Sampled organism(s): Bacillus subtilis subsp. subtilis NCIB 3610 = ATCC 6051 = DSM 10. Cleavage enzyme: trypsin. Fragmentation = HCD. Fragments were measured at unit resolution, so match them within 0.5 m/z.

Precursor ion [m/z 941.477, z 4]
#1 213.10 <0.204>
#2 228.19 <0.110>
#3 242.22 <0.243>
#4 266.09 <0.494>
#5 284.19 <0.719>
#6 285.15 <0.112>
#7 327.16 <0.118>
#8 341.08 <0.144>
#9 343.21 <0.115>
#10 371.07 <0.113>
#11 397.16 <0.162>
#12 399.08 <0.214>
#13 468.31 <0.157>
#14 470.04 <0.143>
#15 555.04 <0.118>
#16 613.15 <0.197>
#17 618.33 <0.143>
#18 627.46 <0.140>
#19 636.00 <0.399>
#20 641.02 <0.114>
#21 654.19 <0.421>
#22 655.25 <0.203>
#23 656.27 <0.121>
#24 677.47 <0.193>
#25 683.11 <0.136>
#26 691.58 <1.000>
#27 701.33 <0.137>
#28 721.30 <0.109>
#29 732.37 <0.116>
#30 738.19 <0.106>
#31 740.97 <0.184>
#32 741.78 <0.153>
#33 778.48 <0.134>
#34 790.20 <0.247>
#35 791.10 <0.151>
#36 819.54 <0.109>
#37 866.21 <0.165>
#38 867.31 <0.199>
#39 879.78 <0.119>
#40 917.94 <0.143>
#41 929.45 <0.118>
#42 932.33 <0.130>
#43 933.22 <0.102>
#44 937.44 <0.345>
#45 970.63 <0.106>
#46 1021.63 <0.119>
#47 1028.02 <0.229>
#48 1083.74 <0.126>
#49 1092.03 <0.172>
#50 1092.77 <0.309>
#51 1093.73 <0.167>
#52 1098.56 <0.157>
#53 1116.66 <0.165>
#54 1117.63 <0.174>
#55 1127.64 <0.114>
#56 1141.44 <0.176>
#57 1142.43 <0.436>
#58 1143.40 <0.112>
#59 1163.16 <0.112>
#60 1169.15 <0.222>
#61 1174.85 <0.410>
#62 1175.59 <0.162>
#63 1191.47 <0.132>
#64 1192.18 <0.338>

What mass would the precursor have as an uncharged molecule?
A neutral mass of 3761.879 Da follows from (m/z − 1.00728) × 4.

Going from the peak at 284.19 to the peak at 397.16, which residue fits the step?
gap=112.97; residue=leucine or isoleucine (L/I); residue mass=113.08

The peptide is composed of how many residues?
Length: 33 residues.

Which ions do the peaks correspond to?
691.58 b12^2
284.19 y2
266.09 y2-H2O
1142.43 y20^2
654.19 y6
1174.85 y31^3
1092.77 y19^2
242.22 b2
655.25 y6 iso1
1116.66 b10
397.16 y3
468.31 y4
1098.56 b10-H2O
627.46 b11^2
701.33 b6
343.21 b3
970.63 y17^2

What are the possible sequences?
KLTENDLNSTHQVVMINEAVRDELFPDGEALHK, 0.99

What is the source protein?
Uncharacterized ABC transporter permease YvrN (yvrN, P46324), residues 144 to 176.

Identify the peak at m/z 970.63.
The peak at m/z 970.63 is y17^2: the last 17 residues (NEAVRDELFPDGEALHK), charge 2+.